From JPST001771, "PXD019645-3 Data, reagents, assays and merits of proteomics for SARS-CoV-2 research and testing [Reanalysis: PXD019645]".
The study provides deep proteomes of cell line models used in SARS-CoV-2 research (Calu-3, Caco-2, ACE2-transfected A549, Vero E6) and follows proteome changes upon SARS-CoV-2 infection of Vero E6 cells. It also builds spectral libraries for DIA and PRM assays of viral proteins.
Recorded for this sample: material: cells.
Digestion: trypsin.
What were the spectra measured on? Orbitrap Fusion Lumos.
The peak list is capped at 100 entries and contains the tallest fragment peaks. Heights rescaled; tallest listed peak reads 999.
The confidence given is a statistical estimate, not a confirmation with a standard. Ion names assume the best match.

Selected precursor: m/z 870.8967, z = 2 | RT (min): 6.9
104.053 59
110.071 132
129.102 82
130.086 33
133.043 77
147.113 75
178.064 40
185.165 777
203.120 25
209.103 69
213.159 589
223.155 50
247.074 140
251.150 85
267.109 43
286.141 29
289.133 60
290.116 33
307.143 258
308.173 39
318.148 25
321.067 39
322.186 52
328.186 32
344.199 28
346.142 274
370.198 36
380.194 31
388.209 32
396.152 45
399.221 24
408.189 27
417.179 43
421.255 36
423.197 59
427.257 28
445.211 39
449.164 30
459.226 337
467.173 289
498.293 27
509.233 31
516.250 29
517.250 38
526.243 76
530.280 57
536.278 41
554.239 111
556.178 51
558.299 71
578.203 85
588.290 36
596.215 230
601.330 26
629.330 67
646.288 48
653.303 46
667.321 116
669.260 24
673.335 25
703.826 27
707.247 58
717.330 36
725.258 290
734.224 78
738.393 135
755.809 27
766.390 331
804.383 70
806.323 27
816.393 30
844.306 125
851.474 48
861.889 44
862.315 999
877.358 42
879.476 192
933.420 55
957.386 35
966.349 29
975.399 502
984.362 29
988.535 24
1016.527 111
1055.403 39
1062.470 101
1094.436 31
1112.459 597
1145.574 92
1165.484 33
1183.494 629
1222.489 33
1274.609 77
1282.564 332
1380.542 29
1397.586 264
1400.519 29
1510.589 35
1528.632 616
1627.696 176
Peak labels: 147.113 (y1 +K) | 307.143 (y2 +C[Carbamidomethyl]) | 467.173 (y3 +C[Carbamidomethyl]) | 596.215 (y4 +E) | 725.258 (y5 +E) | 862.315 (y6 +H) | 975.399 (y7 +I) | 1112.459 (y8 +H) | 1183.494 (y9 +A) | 1282.564 (y10 +V) | 1397.586 (y11 +D) | 1528.632 (y12 +M) | 1627.696 (y13 +V) | 213.159 (b2 +LV) | 344.199 (b3 +M) | 459.226 (b4 +D) | 558.299 (b5 +V) | 629.330 (b6 +A) | 766.390 (b7 +H) | 879.476 (b8 +I) | 1016.527 (b9 +H) | 1145.574 (b10 +E) | 1274.609 (b11 +E) | 129.102 (y1-H2O) | 130.086 (y1-NH3) | 289.133 (y2-H2O) | 290.116 (y2-NH3) | 449.164 (y3-H2O) | 578.203 (y4-H2O) | 707.247 (y5-H2O) | 844.306 (y6-H2O) | 957.386 (y7-H2O) | 1165.484 (y9-H2O) | 755.809 (y12-H2O^2) | 185.165 (a2) | 738.393 (a7) | 851.474 (a8) | 988.535 (a9) | 861.889 (prec-H2O^2) | 209.103 (internal AH) | 223.155 (internal HI-CO) | 247.074 (internal MD) | 251.150 (internal HI) | 267.109 (internal HE) | 286.141 (internal DVA) | 308.173 (internal VAH) | 321.067 (internal C[Carbamidomethyl]C[Carbamidomethyl]) | 322.186 (internal AHI) | 346.142 (internal VMD) | 380.194 (internal IHE) | 388.209 (internal HIH) | 396.152 (internal HEE) | 417.179 (internal MDVA) | 421.255 (internal VAHI) | 423.197 (internal DVAH) | 445.211 (internal VMDV) | 509.233 (internal IHEE) | 517.250 (internal HIHE) | 556.178 (internal HEEC[Carbamidomethyl]) | 104.053 (immonium M) | 110.071 (immonium H) | 133.043 (immonium C(cam))
Likeliest peptide: LVMDVAHIHEEC[Carbamidomethyl]C[Carbamidomethyl]K
Conf.: 99%
Not ruled out: none found
Elemental formula: C72H117N21O23S3 | Calculated mass: 1739.7793 Da | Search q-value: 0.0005 | Measured neutral mass: 1739.779 Da | Order not fixed by the main ion series: none